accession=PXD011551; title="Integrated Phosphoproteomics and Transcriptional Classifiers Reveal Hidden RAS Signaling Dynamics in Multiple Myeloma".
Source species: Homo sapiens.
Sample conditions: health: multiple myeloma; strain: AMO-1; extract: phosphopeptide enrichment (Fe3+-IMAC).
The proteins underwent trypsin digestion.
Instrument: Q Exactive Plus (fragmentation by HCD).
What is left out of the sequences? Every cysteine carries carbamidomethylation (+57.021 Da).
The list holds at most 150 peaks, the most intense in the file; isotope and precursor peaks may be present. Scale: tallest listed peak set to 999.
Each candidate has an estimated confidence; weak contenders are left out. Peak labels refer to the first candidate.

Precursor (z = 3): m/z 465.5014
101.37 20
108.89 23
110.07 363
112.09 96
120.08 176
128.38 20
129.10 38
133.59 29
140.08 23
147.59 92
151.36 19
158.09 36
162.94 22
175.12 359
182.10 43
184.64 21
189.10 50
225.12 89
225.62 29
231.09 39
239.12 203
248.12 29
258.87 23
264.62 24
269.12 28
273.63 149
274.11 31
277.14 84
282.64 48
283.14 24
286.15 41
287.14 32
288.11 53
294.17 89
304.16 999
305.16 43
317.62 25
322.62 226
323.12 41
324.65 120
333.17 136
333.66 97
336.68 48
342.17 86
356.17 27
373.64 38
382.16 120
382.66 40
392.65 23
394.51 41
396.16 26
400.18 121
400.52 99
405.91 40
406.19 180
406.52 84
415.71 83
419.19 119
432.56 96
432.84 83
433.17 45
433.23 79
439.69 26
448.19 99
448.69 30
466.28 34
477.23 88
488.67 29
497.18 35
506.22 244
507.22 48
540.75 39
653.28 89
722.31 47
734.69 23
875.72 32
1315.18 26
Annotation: 175.12 y1, 304.16 y2, 419.19 y3, 506.22 y4, 653.28 y5, 294.17 b2, 147.59 b2++, 231.09 b3++, 288.11 b4++, 158.09 y1-NH3, 286.15 y2-H2O, 287.14 y2-NH3, 722.31 y6-H3PO4, 277.14 b2-NH3, 182.10 b3-H3PO4++, 477.23 b4-H3PO4, 239.12 b4-H3PO4++, 322.62 b5-H3PO4++, 497.18 b8-H3PO4++, 432.84 p-H3PO4+++, 110.07 immonium H, 112.09 immonium R-NH3, 120.08 immonium F, 305.16 y2 iso1, 323.12 b5-H3PO4++ iso1, 433.17 p-H3PO4+++ iso1, 507.22 y4 iso1
Ranked matches:
#1 HRS[Phospho]NS[Phospho]FSDER | 0.99
Modified residues: phosphorylation on S3 and phosphorylation on S5 | Chemical formula: C49H77N19O25P2 | Error: +0.7 ppm | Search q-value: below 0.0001 | Precursor neutral mass: 1393.482 Da